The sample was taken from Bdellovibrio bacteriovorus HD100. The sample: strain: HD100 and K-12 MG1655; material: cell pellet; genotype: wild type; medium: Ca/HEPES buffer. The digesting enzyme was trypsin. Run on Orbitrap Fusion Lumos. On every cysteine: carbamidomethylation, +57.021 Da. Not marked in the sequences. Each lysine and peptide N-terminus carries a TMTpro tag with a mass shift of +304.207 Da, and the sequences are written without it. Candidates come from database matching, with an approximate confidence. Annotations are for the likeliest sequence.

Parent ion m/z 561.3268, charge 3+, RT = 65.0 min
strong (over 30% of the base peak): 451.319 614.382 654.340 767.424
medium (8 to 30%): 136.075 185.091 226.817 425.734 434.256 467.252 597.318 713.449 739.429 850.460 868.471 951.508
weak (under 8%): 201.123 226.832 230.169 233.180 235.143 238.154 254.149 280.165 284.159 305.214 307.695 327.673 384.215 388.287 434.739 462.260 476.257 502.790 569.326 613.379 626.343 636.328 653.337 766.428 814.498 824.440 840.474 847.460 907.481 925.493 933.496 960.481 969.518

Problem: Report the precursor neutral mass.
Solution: Neutral mass: 1680.959 Da; formula: (m/z − 1.00728) × 3.

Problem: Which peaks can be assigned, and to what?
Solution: y1 at 451.319, y2 at 614.382, y2++ at 307.695, y3 at 713.449, y4 at 814.498, b1 at 434.256, b2 at 597.318, b3 at 654.340, b4 at 767.424, b5 at 868.471, b6 at 969.518, b3-H2O at 636.328, b5-H2O at 850.460, b6-H2O at 951.508, a2 at 569.326, a3 at 626.343, a4 at 739.429, a5 at 840.474, internal TV at 201.123, immonium Y at 136.075, intact tag at 305.214

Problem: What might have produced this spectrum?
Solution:
#1 EYGLTTVYK - 99%